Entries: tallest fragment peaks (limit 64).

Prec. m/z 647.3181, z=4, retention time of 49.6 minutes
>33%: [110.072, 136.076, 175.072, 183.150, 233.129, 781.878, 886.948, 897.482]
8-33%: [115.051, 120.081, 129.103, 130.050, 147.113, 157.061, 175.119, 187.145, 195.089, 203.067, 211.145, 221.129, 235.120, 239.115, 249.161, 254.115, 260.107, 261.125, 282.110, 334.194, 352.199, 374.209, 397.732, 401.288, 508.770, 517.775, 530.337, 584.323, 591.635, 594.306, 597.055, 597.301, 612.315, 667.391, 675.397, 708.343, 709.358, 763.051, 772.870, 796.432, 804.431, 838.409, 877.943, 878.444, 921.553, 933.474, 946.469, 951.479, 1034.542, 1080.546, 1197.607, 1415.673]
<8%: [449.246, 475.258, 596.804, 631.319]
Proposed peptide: DSPYLTHPIFSMYHTEHELLR - 99%
Mods: none; Elemental formula: C118H172N30O34S; Theoretical neutral mass: 2585.2373 Da; Precursor mass error: +2.3 ppm; Backbone bonds with an ion: 13 of 20; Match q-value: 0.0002; Residues whose order the peaks leave open: D1-S2, Y4-H7, P8-I9, S11-M12
Matched peaks:
| m/z | ion |
|---|---|
| 110.072 | H immonium |
| 120.081 | F immonium |
| 136.076 | Y immonium |
| 175.072 | a2 |
| 175.119 | y1 |
| 183.150 | int. PI-CO |
| 203.067 | b2 |
| 211.145 | int. PI |
| 233.129 | int. PY-CO |
| 235.120 | int. HP |
| 239.115 | int. TH |
| 261.125 | int. PY |
| 282.110 | b3-H2O |
| 352.199 | int. LTH |
| 374.209 | int. PYL |
| 401.288 | y3 |
| 449.246 | y7²⁺ |
| 475.258 | int. PYLT |
| 508.770 | y8-H2O²⁺ |
| 517.775 | y8²⁺ |
| 530.337 | y4 |
| 591.635 | y14³⁺ |
| 596.804 | y19⁴⁺ |
| 597.055 | y19⁴⁺+i |
| 597.301 | y19⁴⁺+2i |
| 612.315 | int. PYLTH |
| 667.391 | y5 |
| 708.343 | y11²⁺ |
| 763.051 | y18³⁺ |
| 772.870 | y12-H2O²⁺ |
| 781.878 | y12²⁺ |
| 796.432 | y6 |
| 877.943 | y14-H2O²⁺ |
| 878.444 | y14-H2O²⁺+i |
| 886.948 | y14²⁺ |
| 897.482 | y7 |
| 946.469 | y15-H2O²⁺ |
| 1034.542 | y8 |
| 1197.607 | y9 |
| 1415.673 | y11 |

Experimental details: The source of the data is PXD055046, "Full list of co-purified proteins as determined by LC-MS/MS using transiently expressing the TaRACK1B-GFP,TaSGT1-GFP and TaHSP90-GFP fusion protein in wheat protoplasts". This one is from Triticum aestivum. Recorded for this sample: material: protoplasts; genotype: transient expression of TaSGT1-GFP; treatment: bait TaSGT1-GFP; time: 16 h after transfection; extract: immunoprecipitation eluate. Protein cleavage by trypsin. The data were collected using HCD fragmentation.